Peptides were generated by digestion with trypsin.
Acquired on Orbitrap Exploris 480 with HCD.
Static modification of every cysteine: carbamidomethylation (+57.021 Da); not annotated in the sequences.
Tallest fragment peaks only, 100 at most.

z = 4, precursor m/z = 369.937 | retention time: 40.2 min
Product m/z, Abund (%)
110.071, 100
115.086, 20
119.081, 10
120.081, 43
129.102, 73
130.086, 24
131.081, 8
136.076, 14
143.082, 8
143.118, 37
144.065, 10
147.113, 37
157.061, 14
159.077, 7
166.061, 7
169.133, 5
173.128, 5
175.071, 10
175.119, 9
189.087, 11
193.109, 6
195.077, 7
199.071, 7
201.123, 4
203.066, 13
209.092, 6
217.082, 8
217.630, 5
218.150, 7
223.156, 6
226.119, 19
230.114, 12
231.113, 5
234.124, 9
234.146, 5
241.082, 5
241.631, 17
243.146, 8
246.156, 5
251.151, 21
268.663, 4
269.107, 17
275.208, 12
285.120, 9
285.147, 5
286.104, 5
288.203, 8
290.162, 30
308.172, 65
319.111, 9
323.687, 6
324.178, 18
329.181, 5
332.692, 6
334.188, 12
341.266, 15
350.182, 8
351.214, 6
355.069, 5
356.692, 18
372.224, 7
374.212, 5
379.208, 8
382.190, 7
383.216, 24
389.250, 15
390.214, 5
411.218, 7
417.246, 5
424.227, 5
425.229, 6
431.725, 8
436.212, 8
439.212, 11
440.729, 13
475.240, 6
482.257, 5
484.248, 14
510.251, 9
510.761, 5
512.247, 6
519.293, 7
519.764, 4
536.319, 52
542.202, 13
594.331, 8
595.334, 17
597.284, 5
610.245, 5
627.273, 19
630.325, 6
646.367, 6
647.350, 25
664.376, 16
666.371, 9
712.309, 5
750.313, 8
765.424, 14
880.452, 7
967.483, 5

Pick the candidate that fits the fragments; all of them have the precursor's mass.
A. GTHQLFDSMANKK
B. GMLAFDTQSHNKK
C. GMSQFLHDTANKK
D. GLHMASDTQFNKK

Answer: D

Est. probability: 99%
What each peak is: imm(H) (110.07), imm(F) (120.08), y1-18 (129.10), y1-17 (130.09), internal AS-28 (131.08), a2 (143.12), y1 (147.11), internal AS (159.08), internal SD-28 (175.07), internal DT-28 (189.09), internal DT-18 (199.07), internal SD (203.07), internal DT (217.08), internal LH-28 (223.16), internal TQ (230.11), internal NK (243.15), internal LH (251.15), y4^2+ (268.66), internal HM (269.11), y2 (275.21), b3-18 (290.16), b3 (308.17), y5-17^2+ (324.18), y5^2+ (332.69), y3-17 (372.22), y6-18^2+ (374.21), internal LHM (382.19), y6^2+ (383.22), y3 (389.25), internal FNK (390.21), a4 (411.22), y7-18^2+ (431.73), y11^3+ (436.21), b4 (439.21), y7^2+ (440.73), y8-18^2+ (475.24), a5 (482.26), y8^2+ (484.25), b5 (510.25), y9-18^2+ (510.76), y4-17 (519.29), y9^2+ (519.76), y4 (536.32), b6 (597.28), y5-17 (647.35), y5 (664.38), b7 (712.31), y6 (765.42), y7 (880.45), y8 (967.48)